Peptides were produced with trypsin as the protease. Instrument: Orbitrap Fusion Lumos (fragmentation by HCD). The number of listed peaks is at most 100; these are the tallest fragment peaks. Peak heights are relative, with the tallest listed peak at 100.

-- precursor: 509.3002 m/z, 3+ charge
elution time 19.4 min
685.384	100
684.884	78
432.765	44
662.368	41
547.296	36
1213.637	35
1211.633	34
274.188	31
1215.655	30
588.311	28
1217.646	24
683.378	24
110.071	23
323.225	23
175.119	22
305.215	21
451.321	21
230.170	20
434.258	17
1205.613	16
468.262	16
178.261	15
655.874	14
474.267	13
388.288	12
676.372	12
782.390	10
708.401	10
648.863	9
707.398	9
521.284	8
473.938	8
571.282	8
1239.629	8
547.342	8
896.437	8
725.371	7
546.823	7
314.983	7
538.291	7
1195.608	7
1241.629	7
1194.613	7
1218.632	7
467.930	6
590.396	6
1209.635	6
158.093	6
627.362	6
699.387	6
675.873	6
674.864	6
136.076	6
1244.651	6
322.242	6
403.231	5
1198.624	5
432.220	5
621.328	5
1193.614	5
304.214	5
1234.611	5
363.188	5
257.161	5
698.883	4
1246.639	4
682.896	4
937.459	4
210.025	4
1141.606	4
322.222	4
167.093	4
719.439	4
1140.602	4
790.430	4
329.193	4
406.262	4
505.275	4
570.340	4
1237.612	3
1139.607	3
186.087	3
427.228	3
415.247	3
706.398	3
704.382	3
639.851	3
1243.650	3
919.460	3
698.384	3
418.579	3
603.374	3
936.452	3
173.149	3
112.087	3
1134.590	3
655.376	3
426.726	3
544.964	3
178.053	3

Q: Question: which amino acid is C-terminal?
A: The residue is lysine (K).

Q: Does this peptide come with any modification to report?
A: Yes. What should be reported: a TMTpro tag on the N-terminus and a TMTpro tag on K7.

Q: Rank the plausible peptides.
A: (+304.21)-ELDQERK(+304.21) (very high, 98%)

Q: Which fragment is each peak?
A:
mz,ion
432.765,y4 2+
662.368,b3
305.215,whole tag
451.321,y1
434.258,b1
547.342,b2
546.823,y6 2+
538.291,b6 2+
590.396,y2-NH3
304.214,y2 2+
719.439,y3-NH3
790.430,b4
406.262,a1
919.460,b5
112.087,imm(R-NH3)

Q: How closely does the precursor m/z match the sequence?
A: With a calculated m/z of 509.2992, the error comes to +2.0 ppm.

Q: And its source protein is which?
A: Rho GTPase-activating protein 22 (Arhgap22, Q8BL80), residues 645 to 651; number of other genes with the same peptide: 3.